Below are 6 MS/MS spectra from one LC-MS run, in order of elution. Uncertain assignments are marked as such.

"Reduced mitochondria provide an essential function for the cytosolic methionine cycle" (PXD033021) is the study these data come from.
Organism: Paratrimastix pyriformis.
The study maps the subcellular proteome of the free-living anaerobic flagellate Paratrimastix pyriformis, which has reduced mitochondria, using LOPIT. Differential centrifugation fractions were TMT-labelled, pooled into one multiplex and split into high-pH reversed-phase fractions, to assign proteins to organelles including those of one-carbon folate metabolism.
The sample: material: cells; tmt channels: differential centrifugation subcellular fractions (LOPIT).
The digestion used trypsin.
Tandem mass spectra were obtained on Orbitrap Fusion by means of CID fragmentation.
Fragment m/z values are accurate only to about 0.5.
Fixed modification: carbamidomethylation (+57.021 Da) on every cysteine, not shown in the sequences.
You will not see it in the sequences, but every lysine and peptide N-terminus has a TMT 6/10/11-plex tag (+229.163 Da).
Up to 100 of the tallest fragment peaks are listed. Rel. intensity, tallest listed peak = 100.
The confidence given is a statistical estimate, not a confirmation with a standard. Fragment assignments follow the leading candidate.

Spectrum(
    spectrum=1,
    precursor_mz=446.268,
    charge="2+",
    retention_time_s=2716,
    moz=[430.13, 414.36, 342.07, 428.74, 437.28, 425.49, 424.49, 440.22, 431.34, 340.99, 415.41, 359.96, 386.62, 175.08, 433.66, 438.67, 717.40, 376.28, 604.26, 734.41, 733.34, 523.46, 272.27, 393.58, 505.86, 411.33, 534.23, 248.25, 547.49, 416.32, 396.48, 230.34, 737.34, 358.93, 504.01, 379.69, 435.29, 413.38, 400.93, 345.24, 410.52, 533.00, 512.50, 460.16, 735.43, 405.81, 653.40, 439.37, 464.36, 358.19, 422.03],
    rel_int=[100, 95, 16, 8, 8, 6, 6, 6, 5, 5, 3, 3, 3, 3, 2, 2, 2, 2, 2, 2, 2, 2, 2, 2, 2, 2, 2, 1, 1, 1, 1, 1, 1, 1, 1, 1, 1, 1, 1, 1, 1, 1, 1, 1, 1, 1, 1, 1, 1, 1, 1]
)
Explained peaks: no ion series assigned
Proposed peptide: no peptide assigned

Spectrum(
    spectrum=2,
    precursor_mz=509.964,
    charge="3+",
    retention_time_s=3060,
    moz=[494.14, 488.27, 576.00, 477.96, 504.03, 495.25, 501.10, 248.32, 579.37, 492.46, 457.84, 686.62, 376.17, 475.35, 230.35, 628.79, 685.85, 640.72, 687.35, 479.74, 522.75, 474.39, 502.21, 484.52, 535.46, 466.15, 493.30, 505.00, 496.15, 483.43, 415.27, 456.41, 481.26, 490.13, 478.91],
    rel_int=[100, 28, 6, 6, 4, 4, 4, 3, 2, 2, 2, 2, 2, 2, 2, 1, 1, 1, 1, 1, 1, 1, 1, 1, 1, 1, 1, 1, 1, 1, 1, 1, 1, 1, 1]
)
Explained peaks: {"504.03": "precursor-H2O+++", "579.37": "b10++"}
Proposed peptide: SRPGSAASTLVPR
Confidence: very weak

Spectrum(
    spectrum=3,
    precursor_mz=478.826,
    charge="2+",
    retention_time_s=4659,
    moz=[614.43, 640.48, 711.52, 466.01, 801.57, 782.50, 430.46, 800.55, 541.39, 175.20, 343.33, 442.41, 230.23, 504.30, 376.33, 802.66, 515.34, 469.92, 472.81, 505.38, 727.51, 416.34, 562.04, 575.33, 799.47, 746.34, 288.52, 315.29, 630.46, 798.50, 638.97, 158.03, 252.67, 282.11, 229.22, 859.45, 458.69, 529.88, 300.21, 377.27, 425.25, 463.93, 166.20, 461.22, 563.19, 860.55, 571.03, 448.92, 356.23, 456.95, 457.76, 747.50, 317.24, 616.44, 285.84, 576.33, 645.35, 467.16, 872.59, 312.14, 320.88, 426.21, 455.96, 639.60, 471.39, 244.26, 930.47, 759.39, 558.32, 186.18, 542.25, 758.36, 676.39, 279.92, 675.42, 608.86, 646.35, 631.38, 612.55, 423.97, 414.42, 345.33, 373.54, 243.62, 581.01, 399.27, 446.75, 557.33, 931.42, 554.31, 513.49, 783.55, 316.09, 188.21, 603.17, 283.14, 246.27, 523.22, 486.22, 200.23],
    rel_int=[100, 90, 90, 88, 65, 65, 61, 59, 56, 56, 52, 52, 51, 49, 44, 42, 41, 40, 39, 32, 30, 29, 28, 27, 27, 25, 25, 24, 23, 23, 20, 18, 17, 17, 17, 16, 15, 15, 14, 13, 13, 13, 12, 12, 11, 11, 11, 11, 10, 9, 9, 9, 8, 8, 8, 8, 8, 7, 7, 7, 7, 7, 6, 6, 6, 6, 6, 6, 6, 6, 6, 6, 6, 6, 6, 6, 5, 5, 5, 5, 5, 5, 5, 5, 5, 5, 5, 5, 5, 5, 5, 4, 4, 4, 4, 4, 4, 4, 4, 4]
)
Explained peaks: {"614.43": "y6", "640.48": "b4", "711.52": "b5", "782.50": "b6", "541.39": "b3", "175.20": "y1", "343.33": "b1", "442.41": "b2", "515.34": "y5", "469.92": "precursor-H2O++", "416.34": "y4", "315.29": "a1", "300.21": "y3-NH3", "317.24": "y3", "542.25": "b3 13C", "414.42": "a2", "399.27": "y4-NH3", "513.49": "a3", "783.55": "b6 13C", "246.27": "y2"}
Proposed peptide: LVVVAAR
Confidence: strong

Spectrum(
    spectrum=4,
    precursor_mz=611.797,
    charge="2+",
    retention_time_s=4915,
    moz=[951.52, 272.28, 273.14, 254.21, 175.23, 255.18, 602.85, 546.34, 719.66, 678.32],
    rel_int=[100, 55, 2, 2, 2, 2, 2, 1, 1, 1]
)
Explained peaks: {"951.52": "b5", "272.28": "y2", "254.21": "y2-H2O", "175.23": "y1"}
Proposed peptide: YCWPDPR
Confidence: moderate

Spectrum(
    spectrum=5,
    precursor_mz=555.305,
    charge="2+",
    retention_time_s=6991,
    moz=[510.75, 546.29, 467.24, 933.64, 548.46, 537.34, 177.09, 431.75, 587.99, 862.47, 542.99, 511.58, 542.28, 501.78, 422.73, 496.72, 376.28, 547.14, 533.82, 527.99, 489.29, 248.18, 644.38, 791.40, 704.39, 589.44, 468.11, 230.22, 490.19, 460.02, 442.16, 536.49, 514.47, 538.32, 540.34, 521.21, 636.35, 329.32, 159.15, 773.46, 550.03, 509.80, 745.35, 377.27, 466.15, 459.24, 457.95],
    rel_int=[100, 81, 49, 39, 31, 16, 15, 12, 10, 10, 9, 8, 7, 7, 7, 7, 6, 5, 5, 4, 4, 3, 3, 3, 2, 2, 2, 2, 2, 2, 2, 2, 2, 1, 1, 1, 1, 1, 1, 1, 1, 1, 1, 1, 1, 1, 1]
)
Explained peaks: {"546.29": "precursor-H2O++", "933.64": "b7", "177.09": "y2", "862.47": "b6", "248.18": "y3", "791.40": "b5", "704.39": "b4", "589.44": "b3"}
Proposed peptide: VLFDSAASA
Confidence: very strong

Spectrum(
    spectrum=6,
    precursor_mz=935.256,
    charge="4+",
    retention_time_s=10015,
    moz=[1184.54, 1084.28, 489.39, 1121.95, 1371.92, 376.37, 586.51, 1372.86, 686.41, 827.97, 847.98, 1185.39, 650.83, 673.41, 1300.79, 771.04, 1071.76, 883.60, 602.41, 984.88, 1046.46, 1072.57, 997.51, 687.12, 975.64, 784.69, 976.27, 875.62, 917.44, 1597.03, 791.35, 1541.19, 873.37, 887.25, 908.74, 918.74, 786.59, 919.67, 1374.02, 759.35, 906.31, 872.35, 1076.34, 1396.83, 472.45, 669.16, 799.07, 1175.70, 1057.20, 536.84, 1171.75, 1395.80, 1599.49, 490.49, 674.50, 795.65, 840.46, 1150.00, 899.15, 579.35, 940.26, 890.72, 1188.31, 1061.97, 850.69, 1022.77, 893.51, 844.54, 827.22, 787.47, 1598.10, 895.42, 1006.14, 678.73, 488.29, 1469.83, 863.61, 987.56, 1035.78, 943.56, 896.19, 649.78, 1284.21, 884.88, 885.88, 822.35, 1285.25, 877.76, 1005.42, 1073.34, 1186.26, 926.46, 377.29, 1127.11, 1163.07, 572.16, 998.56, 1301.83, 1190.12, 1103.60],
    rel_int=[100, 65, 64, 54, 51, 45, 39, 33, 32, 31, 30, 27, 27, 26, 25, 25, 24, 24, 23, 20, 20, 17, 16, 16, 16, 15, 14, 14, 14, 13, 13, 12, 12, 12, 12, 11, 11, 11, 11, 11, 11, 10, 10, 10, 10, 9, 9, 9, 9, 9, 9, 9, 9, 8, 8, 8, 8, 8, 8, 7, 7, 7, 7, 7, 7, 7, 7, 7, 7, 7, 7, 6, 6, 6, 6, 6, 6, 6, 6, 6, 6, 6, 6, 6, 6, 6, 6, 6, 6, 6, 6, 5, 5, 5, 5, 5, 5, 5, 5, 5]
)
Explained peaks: {"1184.54": "y18++", "489.39": "y2", "1371.92": "b10", "376.37": "y1", "586.51": "b8++", "1372.86": "b10 13C", "686.41": "b10++", "673.41": "y4", "1300.79": "b9", "1071.76": "y16++ or b17-H2O++", "602.41": "y3", "975.64": "b15++", "1597.03": "b12", "786.59": "y5", "759.35": "b4", "872.35": "b5", "472.45": "y2-NH3 or b6++", "1171.75": "b8", "490.49": "y2 13C", "674.50": "y4 13C", "844.54": "a5", "787.47": "y5 13C", "1598.10": "b12 13C", "943.56": "b6", "926.46": "b6-NH3", "377.29": "y1 13C", "1301.83": "b9 13C"}
Proposed peptide: QCLQIAEVEAPQPQQPLQYDAEWLAIIK
Confidence: very strong